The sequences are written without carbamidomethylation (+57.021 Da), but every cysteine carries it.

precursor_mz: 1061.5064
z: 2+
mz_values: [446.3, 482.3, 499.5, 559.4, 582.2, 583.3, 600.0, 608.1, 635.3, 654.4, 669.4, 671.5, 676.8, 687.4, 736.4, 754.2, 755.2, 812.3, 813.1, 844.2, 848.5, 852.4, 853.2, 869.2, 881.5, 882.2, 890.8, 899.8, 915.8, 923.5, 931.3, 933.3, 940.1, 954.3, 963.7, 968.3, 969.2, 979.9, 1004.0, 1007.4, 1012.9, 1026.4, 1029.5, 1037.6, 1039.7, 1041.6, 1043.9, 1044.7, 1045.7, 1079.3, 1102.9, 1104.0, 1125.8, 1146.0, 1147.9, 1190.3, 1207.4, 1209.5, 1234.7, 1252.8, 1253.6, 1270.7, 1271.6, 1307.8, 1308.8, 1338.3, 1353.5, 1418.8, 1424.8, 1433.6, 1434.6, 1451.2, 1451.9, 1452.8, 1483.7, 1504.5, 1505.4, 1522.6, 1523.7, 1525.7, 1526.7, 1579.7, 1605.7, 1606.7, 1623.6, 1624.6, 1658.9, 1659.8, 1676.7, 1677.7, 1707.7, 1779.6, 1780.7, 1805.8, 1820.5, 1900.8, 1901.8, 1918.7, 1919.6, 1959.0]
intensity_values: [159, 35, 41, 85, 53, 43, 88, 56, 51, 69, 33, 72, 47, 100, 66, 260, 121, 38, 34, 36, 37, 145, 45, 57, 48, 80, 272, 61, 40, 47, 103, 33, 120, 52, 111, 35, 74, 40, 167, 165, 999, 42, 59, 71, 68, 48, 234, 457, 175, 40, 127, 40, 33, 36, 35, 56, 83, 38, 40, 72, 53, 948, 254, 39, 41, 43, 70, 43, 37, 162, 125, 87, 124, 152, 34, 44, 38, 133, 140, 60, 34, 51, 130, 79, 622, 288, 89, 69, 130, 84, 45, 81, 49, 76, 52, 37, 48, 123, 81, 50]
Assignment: DQVGVTAT[+79.9663]PETQQQIELGK - 99%
Mods: phosphorylation on T8
Molecular formula: C86H145N24O36P
Monoisotopic mass: 2120.9991 Da
Mass error: -0.4 ppm
Measured neutral mass: 2120.998 Da
Peak annotations:
y4: 446.3
b5-NH3: 482.3
y5: 559.4
b6-H2O: 582.2
b6: 600.0
b7-NH3: 654.4
y6-H2O: 669.4
b7: 671.5
y6: 687.4
b8-H3PO4: 754.2
b8-H3PO4+i: 755.2
b8: 852.4
b8+i: 853.2
y16^2: 890.8
b9-H2O: 931.3
y17^2: 940.1
y18^2: 1004.0
precursor-H3PO4^2: 1012.9
y9: 1044.7
y9+i: 1045.7
b12-H3PO4: 1209.5
y11-H2O: 1252.8
y11: 1270.7
y11+i: 1271.6
b12: 1307.8
y13-H3PO4: 1424.8
y12-H2O: 1433.6
y12-H2O+i: 1434.6
y12: 1451.9
y13: 1522.6
y13+i: 1523.7
y14-H3PO4: 1525.7
y14-H3PO4+i: 1526.7
y14-H2O: 1605.7
y14: 1623.6
y14+i: 1624.6
b15-H2O: 1658.9
b15: 1676.7
b15+i: 1677.7
b16-H3PO4: 1707.7
b16: 1805.8
b17-H2O: 1900.8
b17-NH3: 1901.8
b17: 1918.7
b17+i: 1919.6
b18-NH3: 1959.0

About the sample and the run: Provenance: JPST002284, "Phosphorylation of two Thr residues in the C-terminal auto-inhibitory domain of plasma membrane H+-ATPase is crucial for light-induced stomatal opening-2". The sample derives from Arabidopsis thaliana. Peptides were produced with trypsin as the protease. Instrument used: LTQ Orbitrap. Fragments were measured at unit resolution, so match them within 0.5 m/z.